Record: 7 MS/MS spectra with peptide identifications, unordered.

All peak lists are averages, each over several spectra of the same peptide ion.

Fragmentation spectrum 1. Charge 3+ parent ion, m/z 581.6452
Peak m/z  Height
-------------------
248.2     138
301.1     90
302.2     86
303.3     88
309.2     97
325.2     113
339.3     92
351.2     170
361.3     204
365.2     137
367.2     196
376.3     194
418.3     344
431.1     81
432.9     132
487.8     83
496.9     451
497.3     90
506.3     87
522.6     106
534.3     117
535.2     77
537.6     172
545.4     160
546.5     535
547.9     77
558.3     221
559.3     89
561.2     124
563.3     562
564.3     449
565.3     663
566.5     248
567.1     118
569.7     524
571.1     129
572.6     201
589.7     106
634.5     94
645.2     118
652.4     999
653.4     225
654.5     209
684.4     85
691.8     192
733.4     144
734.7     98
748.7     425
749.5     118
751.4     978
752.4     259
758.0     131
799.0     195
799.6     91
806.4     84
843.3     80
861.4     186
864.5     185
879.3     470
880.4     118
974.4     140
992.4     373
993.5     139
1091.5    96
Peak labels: 248.2 y2, 361.3 y3, 376.3 y7 2+, 418.3 y4, 432.9 y8 2+, 496.9 b9 2+, 506.3 y9 2+, 546.5 b10 2+, 558.3 b5, 559.3 b5 isotope, 565.3 y5, 589.7 b11 2+, 645.2 b6, 652.4 y6, 653.4 y6 isotope, 691.8 b13 2+, 733.4 y7-H2O, 748.7 b14 2+, 751.4 y7, 752.4 y7 isotope, 758.0 y14 2+, 799.0 b15 2+, 864.5 y8, 879.3 b8, 880.4 b8 isotope, 992.4 b9, 993.5 b9 isotope, 1091.5 b10
Sequence: IDESLSSFIVSFGLTK - very high, 99%
Chemical formula: C80H127N17O26 | Calculated mass: 1741.9138 Da | Bond coverage: 12 of 15 | Species: Schizosaccharomyces pombe

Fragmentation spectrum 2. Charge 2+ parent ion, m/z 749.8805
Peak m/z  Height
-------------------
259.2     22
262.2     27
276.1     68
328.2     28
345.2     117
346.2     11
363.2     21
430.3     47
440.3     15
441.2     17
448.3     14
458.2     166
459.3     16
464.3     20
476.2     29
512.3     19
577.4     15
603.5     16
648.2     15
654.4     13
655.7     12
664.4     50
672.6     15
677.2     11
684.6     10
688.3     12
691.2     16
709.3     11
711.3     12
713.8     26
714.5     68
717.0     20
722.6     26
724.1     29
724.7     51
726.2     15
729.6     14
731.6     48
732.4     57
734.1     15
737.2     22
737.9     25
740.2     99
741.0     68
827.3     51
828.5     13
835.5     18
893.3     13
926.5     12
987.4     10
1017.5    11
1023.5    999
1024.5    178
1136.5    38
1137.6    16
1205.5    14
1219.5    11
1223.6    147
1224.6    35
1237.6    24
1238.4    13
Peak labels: 259.2 b2-NH3, 262.2 y2, 276.1 b2, 345.2 b3-H2O, 363.2 b3, 458.2 b4-H2O, 459.3 b4-H2O isotope, 464.3 y4, 476.2 b4, 664.4 y6, 827.3 y7, 1023.5 y9, 1024.5 y9 isotope, 1136.5 y10, 1137.6 y10 isotope, 1223.6 y11, 1224.6 y11 isotope, 1237.6 b11, 1238.4 b11 isotope
Sequence: FQSIPVYSISDSR - very high, 99%
Chemical formula: C67H103N17O22 | Calculated mass: 1497.7464 Da | Bond coverage: 7 of 12 | Species: Schizosaccharomyces pombe

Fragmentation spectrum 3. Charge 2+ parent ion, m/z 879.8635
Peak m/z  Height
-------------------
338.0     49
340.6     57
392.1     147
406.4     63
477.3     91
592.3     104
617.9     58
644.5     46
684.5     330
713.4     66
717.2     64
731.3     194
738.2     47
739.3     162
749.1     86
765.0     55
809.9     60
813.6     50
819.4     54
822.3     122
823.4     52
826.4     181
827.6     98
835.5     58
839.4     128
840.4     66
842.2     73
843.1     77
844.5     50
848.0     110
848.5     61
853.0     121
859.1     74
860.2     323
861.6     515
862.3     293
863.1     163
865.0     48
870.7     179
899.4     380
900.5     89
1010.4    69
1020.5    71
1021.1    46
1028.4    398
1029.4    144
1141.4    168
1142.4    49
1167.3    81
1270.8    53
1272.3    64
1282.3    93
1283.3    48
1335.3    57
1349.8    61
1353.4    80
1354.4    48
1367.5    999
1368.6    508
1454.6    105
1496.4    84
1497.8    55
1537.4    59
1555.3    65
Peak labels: 392.1 b3, 406.4 y4, 477.3 y5, 592.3 y6, 684.5 y12 2+, 713.4 b6-H2O, 731.3 b6, 739.3 y7, 749.1 y13 2+, 822.3 y14 2+, 860.2 b7, 870.7 prec-H2O 2+, 899.4 y8, 900.5 y8 isotope, 1010.4 y9-H2O, 1028.4 y9, 1029.4 y9 isotope, 1141.4 y10, 1142.4 y10 isotope, 1167.3 b9, 1282.3 b10, 1283.3 b10 isotope, 1353.4 b11, 1354.4 b11 isotope, 1367.5 y12, 1368.6 y12 isotope, 1454.6 b12
Sequence: DM[Oxidation]EPELEC[Carbamidomethyl]FDATTGK - very high, 99%
Chemical formula: C72H111N17O30S2 | Calculated mass: 1757.7124 Da | Bond coverage: 11 of 14 | Species: Schizosaccharomyces pombe

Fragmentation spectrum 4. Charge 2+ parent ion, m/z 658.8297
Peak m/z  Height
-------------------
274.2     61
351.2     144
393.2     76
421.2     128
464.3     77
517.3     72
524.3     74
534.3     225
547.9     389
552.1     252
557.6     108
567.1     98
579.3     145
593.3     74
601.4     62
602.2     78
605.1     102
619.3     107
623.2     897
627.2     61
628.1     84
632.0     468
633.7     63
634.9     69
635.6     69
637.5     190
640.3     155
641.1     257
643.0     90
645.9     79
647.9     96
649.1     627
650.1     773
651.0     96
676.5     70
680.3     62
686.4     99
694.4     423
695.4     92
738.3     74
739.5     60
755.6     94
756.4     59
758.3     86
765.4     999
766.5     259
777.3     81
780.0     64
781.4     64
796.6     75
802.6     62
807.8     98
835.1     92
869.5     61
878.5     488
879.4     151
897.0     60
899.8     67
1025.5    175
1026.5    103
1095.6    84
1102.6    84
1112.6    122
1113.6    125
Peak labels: 274.2 b3-H2O, 351.2 y3, 421.2 b4-H2O, 464.3 y4, 524.3 a5, 534.3 b5-H2O, 547.9 y10-H2O 2+, 579.3 y5, 623.2 b6, 650.1 prec-H2O 2+, 694.4 y6, 695.4 y6 isotope, 738.3 b7, 765.4 y7, 766.5 y7 isotope, 878.5 y8, 879.4 y8 isotope, 1025.5 y9, 1026.5 y9 isotope, 1095.6 b10-H2O or y10-NH3, 1112.6 y10, 1113.6 b10
Sequence: FGSFLADDLFGK - very high, 99%
Chemical formula: C63H89N13O18 | Calculated mass: 1315.6449 Da | Bond coverage: 9 of 11 | Species: Schizosaccharomyces pombe

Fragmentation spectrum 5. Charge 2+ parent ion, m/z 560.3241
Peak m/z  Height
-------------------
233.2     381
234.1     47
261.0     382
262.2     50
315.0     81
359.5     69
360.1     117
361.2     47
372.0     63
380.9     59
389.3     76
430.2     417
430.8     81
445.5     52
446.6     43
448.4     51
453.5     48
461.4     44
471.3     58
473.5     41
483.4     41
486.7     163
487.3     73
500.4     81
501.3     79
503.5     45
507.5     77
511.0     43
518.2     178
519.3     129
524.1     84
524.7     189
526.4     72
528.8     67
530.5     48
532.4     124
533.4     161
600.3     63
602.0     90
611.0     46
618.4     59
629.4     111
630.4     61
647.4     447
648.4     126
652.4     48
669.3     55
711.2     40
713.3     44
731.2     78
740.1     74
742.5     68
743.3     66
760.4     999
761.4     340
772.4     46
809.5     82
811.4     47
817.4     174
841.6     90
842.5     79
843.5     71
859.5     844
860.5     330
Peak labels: 233.2 a2, 261.0 b2, 360.1 b3, 389.3 y3, 430.2 y7 2+, 486.7 y8 2+, 518.2 y4, 647.4 y5, 648.4 y5 isotope, 713.3 b6-H2O, 731.2 b6, 760.4 y6, 761.4 y6 isotope, 817.4 a7, 859.5 y7, 860.5 y7 isotope
Sequence: FLVLEENKK - very high, 99%
Chemical formula: C52H86N12O15 | Calculated mass: 1118.6336 Da | Bond coverage: 6 of 8 | Species: Schizosaccharomyces pombe

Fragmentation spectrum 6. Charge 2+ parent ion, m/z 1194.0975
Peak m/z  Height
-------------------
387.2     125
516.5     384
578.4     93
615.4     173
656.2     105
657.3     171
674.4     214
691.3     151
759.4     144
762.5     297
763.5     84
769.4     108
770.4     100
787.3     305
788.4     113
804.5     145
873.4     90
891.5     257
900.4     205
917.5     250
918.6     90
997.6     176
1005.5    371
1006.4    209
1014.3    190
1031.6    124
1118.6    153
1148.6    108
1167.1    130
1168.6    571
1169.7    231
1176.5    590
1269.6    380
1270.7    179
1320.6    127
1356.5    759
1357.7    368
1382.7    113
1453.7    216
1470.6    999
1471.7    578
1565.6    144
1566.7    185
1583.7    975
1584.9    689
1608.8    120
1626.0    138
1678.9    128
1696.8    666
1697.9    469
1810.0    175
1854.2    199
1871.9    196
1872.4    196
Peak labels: 387.2 y3, 516.5 y4, 578.4 b5, 615.4 y5, 674.4 b6-NH3, 691.3 b6, 762.5 y6, 763.5 y6 isotope, 787.3 b7-NH3, 788.4 b7-NH3 isotope, 804.5 b7, 873.4 y7-H2O, 891.5 y7, 900.4 b8-NH3, 917.5 b8, 918.6 b8 isotope, 1005.5 y8, 1006.4 y8 isotope, 1014.3 b9-NH3, 1031.6 b9, 1118.6 b10, 1168.6 y9, 1169.7 y9 isotope, 1269.6 y10, 1270.7 y10 isotope, 1356.5 y11, 1357.7 y11 isotope, 1382.7 b12, 1453.7 y12-NH3, 1470.6 y12, 1471.7 y12 isotope, 1566.7 y13-NH3, 1583.7 y13, 1608.8 b14-NH3, 1678.9 y14-H2O, 1696.8 y14, 1697.9 y14 isotope, 1810.0 y15, 1871.9 b16
Sequence: GYDNQIILNSTYNEFVEVLR - very high, 99%
Chemical formula: C107H163N27O35 | Calculated mass: 2386.1805 Da | Bond coverage: 13 of 19 | Species: Schizosaccharomyces pombe

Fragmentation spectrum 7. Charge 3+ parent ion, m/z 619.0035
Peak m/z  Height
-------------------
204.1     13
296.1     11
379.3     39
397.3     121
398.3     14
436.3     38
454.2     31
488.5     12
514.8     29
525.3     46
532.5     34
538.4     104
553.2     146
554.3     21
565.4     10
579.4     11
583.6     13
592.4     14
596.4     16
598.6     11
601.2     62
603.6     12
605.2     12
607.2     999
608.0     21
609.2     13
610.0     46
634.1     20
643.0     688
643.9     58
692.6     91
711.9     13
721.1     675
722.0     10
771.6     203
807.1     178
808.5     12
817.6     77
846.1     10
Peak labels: 397.3 b4-H2O, 398.3 b4-H2O isotope, 454.2 b5-H2O, 514.8 y14 3+, 553.2 b6-H2O, 554.3 b6-H2O isotope, 643.0 y11 2+, 692.6 y12 2+, 721.1 y13 2+, 771.6 y14 2+, 807.1 y15 2+, 817.6 b15-H2O 2+
Sequence: ELATGVPIVYHLDKDGK - high, 90%
Chemical formula: C84H135N21O26 | Calculated mass: 1853.9887 Da | Bond coverage: 5 of 16 | Species: Schizosaccharomyces pombe

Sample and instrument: The sample was taken from Schizosaccharomyces pombe. Dissociation method: CID. Fragment tolerance: 0.5 m/z.